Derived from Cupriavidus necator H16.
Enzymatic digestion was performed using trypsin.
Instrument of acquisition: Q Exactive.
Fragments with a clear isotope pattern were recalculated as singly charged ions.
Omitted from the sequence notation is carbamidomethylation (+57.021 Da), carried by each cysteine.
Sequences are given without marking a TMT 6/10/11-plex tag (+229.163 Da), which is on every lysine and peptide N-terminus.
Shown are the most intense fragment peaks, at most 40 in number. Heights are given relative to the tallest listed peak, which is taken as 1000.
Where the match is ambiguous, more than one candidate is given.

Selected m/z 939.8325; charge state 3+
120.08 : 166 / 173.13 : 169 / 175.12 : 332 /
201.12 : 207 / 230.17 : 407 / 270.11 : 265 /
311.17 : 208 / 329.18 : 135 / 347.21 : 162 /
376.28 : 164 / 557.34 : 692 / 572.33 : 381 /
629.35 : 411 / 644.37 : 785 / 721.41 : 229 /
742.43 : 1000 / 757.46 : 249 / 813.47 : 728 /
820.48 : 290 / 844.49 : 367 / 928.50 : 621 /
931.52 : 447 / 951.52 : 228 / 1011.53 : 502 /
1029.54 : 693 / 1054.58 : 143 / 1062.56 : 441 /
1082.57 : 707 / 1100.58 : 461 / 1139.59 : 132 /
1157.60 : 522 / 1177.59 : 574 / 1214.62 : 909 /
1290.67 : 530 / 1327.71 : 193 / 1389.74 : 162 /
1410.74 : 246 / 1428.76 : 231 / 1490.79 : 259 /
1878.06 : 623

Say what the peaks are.
y1 +R = 175.12, y3 +AT = 347.21, y5 +PI = 557.34, y6 +S = 644.37, y7 +I = 757.46, y8 +S = 844.49, y9 +S = 931.52, y10 +M = 1062.56, y11 +D = 1177.59, y12 +I = 1290.67, y13 +V = 1389.74, y14 +T = 1490.79, b4 = 572.33, b5 +G = 629.35, b6 +L = 742.43, b7 +A = 813.47, b8 +D = 928.50, b9 +T = 1029.54, b10 +A = 1100.58, b11 +G = 1157.60, b12 +G = 1214.62, b13 +I = 1327.71, b14 +T = 1428.76, b9-H2O = 1011.53, b10-H2O = 1082.57, b11-H2O = 1139.59, b14-H2O = 1410.74, int. TV-CO = 173.13, int. TV = 201.12, int. GGIT = 329.18, tag ion = 230.17

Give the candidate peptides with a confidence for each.
GVADGLADTAGGITVIDMSSISPIATR
Probability: 99%

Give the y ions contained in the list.
y1, y3, y5, y6, y7, y8, y9, y10, y11, y12, y13 and y14.